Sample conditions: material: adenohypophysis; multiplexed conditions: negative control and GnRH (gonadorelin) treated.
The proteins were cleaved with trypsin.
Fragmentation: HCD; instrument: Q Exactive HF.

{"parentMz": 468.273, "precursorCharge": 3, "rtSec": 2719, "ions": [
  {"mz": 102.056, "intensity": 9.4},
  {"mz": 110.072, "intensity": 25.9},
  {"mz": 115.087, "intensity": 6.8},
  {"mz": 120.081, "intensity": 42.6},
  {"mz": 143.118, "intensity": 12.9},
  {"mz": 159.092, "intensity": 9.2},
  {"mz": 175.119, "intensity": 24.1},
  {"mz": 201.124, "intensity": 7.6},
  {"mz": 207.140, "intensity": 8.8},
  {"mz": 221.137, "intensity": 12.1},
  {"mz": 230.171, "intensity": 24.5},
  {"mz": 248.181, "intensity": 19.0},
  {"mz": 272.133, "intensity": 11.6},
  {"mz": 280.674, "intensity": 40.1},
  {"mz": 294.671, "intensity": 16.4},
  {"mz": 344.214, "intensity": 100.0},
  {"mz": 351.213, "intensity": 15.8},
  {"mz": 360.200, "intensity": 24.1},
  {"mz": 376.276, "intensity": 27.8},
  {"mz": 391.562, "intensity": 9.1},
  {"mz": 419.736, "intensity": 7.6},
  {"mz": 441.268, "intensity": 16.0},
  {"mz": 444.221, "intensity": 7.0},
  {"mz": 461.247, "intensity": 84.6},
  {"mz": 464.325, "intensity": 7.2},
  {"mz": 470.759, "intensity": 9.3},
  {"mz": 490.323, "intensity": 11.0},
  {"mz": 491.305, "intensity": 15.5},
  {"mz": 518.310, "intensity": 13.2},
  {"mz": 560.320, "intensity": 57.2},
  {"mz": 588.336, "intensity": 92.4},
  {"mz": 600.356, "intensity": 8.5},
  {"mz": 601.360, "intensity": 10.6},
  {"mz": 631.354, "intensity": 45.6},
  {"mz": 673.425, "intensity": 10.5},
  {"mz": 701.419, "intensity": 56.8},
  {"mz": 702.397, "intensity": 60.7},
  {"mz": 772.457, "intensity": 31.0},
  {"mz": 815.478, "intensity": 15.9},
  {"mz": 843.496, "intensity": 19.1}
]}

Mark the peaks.
175.119 = y1, 360.200 = y3, 461.247 = y4, 560.320 = y5, 631.354 = y6, 702.397 = y7, 815.478 = y8, 344.214 = b1, 441.268 = b2, 588.336 = b3, 701.419 = b4, 772.457 = b5, 843.496 = b6, 272.133 = y2-NH3, 444.221 = y4-NH3, 673.425 = a4, 201.124 = int. VT, 120.081 = imm. F, 230.171 = whole tag

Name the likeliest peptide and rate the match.
(tmt)-NPFLAAVTANR
Estimated confidence: 0.99
Other contenders: none in contention

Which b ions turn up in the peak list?
b1, b2, b3, b4, b5 and b6.

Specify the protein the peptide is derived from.
NADPH--cytochrome P450 reductase (Por, P00388), residues 280 to 290.